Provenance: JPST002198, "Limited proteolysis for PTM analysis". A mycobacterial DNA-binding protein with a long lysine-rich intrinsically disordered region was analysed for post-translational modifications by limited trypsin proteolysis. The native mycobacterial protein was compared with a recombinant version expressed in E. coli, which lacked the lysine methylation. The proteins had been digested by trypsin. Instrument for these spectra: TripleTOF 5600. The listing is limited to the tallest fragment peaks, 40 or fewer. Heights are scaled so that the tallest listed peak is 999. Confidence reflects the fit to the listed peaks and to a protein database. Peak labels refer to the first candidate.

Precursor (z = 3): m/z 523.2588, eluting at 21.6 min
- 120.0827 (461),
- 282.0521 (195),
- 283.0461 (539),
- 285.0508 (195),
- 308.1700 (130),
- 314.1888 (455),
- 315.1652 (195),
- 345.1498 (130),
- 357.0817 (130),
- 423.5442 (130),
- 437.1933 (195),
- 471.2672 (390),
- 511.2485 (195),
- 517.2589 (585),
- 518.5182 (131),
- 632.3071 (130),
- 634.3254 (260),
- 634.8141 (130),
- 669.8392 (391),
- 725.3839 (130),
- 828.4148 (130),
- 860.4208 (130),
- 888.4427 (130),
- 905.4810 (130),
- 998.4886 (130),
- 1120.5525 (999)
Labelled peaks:
- y4, 471.2672
- y5²⁺, 314.1888
- y8²⁺, 517.2589
- y9, 1120.5525
- y11²⁺, 669.8392
- y7-NH3, 888.4427
- F immonium, 120.0827
Proposed peptide: QTAFSQYDRPQAR
How sure: strong
Precursor error: +0.4 ppm
Cleavages seen: 5 of 12
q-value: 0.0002
Protein's organism: Escherichia coli
Order taken from the database: Q1-T2, A3-F4, Q6-D8, P10-R13